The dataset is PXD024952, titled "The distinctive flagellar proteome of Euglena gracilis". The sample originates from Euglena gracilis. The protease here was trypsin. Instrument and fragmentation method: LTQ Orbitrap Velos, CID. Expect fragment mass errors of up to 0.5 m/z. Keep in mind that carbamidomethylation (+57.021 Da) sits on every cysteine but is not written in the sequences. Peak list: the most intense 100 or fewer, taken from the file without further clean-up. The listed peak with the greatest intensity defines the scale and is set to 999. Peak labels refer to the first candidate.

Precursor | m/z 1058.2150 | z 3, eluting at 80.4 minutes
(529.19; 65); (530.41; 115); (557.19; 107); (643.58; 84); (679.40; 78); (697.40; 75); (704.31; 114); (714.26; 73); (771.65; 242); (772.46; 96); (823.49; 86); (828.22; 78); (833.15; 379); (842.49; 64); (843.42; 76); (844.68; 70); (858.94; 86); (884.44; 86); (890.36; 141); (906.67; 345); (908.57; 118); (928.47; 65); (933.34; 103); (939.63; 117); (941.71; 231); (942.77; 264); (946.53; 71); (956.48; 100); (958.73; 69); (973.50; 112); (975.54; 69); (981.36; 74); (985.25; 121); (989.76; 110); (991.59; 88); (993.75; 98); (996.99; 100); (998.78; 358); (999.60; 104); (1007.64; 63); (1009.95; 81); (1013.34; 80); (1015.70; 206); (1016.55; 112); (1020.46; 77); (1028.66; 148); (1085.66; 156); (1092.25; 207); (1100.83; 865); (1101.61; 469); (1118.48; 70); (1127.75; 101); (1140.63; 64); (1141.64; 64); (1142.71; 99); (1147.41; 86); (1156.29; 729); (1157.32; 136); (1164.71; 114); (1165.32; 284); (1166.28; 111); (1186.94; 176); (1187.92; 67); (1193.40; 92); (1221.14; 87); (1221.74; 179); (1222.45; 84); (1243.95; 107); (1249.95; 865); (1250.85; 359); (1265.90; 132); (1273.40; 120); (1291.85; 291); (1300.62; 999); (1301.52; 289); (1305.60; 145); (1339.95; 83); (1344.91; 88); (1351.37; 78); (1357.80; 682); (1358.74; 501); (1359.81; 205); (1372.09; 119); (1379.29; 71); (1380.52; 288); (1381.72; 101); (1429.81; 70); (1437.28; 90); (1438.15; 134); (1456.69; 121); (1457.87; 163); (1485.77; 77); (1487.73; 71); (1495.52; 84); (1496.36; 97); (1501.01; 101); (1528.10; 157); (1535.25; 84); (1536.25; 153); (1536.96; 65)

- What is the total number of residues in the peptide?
  32 residues in total.

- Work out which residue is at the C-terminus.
  Arginine [R].

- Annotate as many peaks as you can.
  530.41 is y4; 643.58 is y5; 771.65 is y7; 772.46 is y7 isotope; 823.49 is b15 2+; 833.15 is y18 2+; 906.67 is y19 2+; 908.57 is b17 2+; 941.71 is y9; 958.73 is y29 3+; 973.50 is b9; 998.78 is y21 2+; 1028.66 is y10; 1085.66 is y11; 1100.83 is y23 2+; 1164.71 is y24 2+; 1186.94 is y12; 1187.92 is y12 isotope; 1243.95 is y13; 1249.95 is y26 2+; 1265.90 is b27 2+; 1300.62 is y27 2+ or y14; 1357.80 is y15; 1358.74 is y15 isotope; 1380.52 is y28 2+; 1437.28 is y29 2+; 1528.10 is y17

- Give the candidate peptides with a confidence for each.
    LADNCTGLQGFLAFHAVGGGTGSGLGALLLER (99%)

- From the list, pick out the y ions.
  y4, y5, y7, y9, y10, y11, y12, y13, y15, y17, y18, y19, y21, y23, y24, y26, y28 and y29.

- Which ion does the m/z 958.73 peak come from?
  What appears at m/z 958.73 is y29 3+, namely the last 29 residues (NCTGLQGFLAFHAVGGGTGSGLGALLLER), charge 3+.